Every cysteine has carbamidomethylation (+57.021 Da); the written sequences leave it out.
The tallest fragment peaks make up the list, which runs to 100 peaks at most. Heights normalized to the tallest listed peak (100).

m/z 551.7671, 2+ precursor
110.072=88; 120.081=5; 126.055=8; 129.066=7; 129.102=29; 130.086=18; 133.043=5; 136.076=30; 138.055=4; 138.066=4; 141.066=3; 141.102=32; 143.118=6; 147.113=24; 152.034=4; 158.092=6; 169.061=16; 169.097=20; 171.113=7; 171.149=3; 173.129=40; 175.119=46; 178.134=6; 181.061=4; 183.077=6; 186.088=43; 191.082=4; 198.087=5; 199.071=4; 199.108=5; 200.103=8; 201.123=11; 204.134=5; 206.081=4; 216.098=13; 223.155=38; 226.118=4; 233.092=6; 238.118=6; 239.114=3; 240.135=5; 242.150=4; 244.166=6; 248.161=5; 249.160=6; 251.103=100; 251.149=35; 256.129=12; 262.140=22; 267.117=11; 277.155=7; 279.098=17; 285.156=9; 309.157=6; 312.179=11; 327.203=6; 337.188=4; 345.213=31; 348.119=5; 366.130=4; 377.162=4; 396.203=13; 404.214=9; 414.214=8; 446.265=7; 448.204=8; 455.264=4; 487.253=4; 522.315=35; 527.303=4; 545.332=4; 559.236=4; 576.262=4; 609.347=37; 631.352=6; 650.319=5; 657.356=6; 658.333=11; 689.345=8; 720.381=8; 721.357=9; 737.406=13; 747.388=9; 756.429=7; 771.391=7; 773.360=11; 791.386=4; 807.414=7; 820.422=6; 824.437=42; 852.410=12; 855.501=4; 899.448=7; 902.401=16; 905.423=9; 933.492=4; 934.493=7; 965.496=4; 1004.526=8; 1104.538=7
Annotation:
- 110.072: imm(H)
- 136.076: imm(Y)
- 158.092: y1-NH3
- 175.119: y1
- 251.103: a2
- 279.098: b2
- 312.179: y2
- 348.119: b3-H2O
- 366.130: b3
- 404.214: y7-NH3++
- 522.315: y4
- 609.347: y5
- 720.381: y6-NH3
- 737.406: y6
- 807.414: y7-NH3
- 824.437: y7
Potential peptides:
1. DYSQSPLHR, 0.99
Mods: none
Calculated mass: 1101.5203 Da
Mass error: -0.6 ppm
Share of listed intensity explained: 36%
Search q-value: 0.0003
Measured neutral mass: 1101.520 Da
Order not shown by the fragments: D1-Y2, P6-L7

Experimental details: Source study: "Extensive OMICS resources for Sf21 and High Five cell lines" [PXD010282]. The study's record names Spodoptera frugiperda and Trichoplusia ni. Recorded for this sample: strain: Sf21; material: cells; extract: tryptic peptides, high pH reversed-phase prefractionated; method: MaxQuant Andromeda peak list, HCD FTMS. For digestion, trypsin was used. The software merged each recognised isotope cluster into one peak at charge 1.